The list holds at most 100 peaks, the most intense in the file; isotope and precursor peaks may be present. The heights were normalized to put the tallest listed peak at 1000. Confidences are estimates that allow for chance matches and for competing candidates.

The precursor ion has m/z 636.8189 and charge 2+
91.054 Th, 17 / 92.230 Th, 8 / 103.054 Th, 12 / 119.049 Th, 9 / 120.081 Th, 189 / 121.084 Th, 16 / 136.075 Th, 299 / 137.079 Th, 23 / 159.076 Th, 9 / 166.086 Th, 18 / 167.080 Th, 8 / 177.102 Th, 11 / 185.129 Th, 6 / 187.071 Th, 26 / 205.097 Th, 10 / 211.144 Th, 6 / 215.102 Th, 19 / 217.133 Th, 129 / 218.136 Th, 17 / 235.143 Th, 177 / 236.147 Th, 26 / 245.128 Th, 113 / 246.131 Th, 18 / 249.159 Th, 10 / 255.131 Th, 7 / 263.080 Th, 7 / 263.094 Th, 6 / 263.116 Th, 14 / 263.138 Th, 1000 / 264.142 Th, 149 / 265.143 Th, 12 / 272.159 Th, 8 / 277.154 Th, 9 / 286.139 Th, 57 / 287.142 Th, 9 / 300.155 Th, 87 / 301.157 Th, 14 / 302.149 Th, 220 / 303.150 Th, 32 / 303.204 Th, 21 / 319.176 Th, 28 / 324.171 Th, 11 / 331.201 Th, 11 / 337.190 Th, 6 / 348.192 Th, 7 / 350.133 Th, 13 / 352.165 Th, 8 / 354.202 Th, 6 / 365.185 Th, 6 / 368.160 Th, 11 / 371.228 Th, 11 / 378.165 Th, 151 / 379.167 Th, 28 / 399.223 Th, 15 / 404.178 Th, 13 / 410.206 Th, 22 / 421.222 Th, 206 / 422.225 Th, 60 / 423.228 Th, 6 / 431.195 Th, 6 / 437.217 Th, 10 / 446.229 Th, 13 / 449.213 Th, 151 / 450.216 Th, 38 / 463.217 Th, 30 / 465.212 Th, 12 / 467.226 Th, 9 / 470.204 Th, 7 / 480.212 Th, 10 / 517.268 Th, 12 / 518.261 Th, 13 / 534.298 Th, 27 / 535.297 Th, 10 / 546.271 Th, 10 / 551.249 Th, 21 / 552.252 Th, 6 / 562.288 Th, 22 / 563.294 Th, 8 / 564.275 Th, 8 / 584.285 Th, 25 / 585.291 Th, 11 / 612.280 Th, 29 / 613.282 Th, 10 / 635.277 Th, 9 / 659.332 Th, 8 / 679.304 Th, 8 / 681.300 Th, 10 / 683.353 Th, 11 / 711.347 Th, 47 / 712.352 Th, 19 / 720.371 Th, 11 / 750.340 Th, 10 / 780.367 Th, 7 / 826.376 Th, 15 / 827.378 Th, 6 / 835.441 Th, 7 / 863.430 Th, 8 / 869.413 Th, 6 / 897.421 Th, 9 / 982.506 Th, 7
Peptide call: YVDALPFGFPF
Probability: 0.98
Molecular formula: C66H85N11O15
Calculated monoisotopic mass: 1271.6227 Da
Mass error: +0.5 ppm
Matched intensity: 70%
Protein: Larval serum protein 2 (Lsp2, Q24388)
Organism: Drosophila melanogaster
Termini: one end was not made by the enzyme
What each peak is: y1 at 166.086; y3 at 410.206; y4 at 467.226; y6 at 711.347; b2 at 263.138; b3 at 378.165; b5 at 562.288; b6 at 659.332; b8 at 863.430; b2-H2O at 245.128; b4-H2O at 431.195; a2 at 235.143; int(DA-CO) at 159.076; int(FG-CO) at 177.102; int(AL) at 185.129; int(DA) at 187.071; int(FG) at 205.097; int(LP) at 211.144; int(VD) at 215.102; int(VDA) at 286.139; int(DAL) at 300.155; int(PFG) at 302.149; int(FGF) at 352.165; int(VDAL) at 399.223; int(PFGFP) at 546.271; immonium F at 120.081; immonium Y at 136.075; immonium F M+1 at 121.084; immonium Y M+1 at 137.079; a2 M+1 at 236.147; b2-H2O M+1 at 246.131; b2 M+1 at 264.142; b2 M+2 at 265.143; int(VDA) M+1 at 287.142; int(DAL) M+1 at 301.157; int(PFG) M+1 at 303.150; b3 M+1 at 379.167; b5 M+1 at 563.294; y6 M+1 at 712.352

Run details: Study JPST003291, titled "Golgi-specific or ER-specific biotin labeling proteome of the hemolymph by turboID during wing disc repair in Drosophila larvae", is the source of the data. The sample originates from Drosophila melanogaster. Experimental condition: material: larval hemolymph; genotype: fat body Mgat2-V5-TurboID (Golgi-targeted); treatment: wing disc ablation. Proteolysis: trypsin. Measured on Q Exactive (HCD).